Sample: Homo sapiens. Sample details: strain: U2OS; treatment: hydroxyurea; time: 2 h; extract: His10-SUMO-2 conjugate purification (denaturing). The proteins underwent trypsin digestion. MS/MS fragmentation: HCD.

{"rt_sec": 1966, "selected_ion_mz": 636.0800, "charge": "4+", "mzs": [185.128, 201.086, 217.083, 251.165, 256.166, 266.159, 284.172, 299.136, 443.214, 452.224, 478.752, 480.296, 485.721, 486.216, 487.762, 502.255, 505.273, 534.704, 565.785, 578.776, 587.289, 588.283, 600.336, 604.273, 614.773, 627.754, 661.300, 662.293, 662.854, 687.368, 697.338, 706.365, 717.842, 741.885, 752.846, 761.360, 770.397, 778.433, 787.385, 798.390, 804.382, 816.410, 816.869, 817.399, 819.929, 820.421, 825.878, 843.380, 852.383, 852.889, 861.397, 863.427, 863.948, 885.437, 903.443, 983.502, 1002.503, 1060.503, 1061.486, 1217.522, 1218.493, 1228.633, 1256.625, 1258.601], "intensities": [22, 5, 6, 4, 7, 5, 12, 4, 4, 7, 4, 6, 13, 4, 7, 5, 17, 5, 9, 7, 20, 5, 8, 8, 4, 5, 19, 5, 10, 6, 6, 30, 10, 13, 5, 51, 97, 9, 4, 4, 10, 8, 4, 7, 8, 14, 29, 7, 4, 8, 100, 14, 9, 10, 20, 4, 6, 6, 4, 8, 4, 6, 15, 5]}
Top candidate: KKEDVSESVGASGQRPVFC(+57.02)PVHK
Estimated probability: 0.99
Other possibilities: none
Mods: carbamidomethylation on C19; Molecular formula: C109H177N33O35S; Mass error: +4.1 ppm; Intensity explained: 36%; Bond coverage: 12 of 22; Source protein: E3 ubiquitin-protein ligase TRIM33 (TRIM33, Q9UPN9); Position in protein: 258-280; Protein's organism: Homo sapiens; Neutral mass: 2540.291 Da; Stretches of unproven order: K1-V5, G13-R15, P16-V17, F18-C19, P20-V21, H22-K23
Assignments: 266.159 = y2-18, 284.172 = y2, 443.214 = b8-18^2, 452.224 = b8^2, 480.296 = y4, 565.785 = b11^2, 600.336 = b5, 662.854 = y11^2, 687.368 = b6, 706.365 = y12^2, 741.885 = y13^2, 770.397 = y14^2, 787.385 = y6, 798.390 = b7-18, 816.410 = b7, 819.929 = y15^2, 885.437 = b8-18, 903.443 = b8, 983.502 = y8, 1002.503 = b9, 1256.625 = b13-18